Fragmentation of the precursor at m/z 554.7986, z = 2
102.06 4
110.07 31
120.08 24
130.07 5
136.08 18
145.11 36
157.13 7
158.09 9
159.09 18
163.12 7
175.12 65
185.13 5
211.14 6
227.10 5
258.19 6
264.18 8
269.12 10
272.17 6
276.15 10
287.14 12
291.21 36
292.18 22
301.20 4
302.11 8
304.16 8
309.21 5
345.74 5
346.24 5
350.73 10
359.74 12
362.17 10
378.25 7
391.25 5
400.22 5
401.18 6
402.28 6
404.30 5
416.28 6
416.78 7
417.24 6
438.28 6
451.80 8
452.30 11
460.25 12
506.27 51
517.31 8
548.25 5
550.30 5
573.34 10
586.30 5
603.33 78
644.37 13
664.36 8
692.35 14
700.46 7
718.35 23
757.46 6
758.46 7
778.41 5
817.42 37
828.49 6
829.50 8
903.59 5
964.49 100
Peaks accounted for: 175.12 (y1 +R); 304.16 (y2 +E); 417.24 (y3 +I); 603.33 (y4 +W); 718.35 (y5 +D); 817.42 (y6 +V); 292.18 (b1 +(+144.10)-F); 391.25 (b2 +V); 506.27 (b3 +D); 692.35 (b4 +W); 158.09 (y1-17); 287.14 (y2-17); 400.22 (y3-17); 586.30 (y4-17); 264.18 (a1); 664.36 (a4); 302.11 (DW internal); 401.18 (VDW internal); 102.06 (imm(E)); 120.08 (imm(F)); 159.09 (imm(W)); 145.11 (intact tag)
Possible peptides: {"(+144.10)-FVDWIER": 0.99}
Monoisotopic mass: 1107.5835 Da
Bonds covered: 6 of 6
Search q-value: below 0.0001
Protein match: Plasminogen (Plg, P20918)
Protein's organism: Mus musculus
Precursor neutral mass: 1107.583 Da
Order not fixed by the main ion series: none

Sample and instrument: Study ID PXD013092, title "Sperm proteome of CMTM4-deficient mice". The analysed material came from Mus musculus. Conditions of this sample: material: sperm; itraq mix: Cmtm4 knockout and wild type. The protease used was trypsin. The data come from Q Exactive.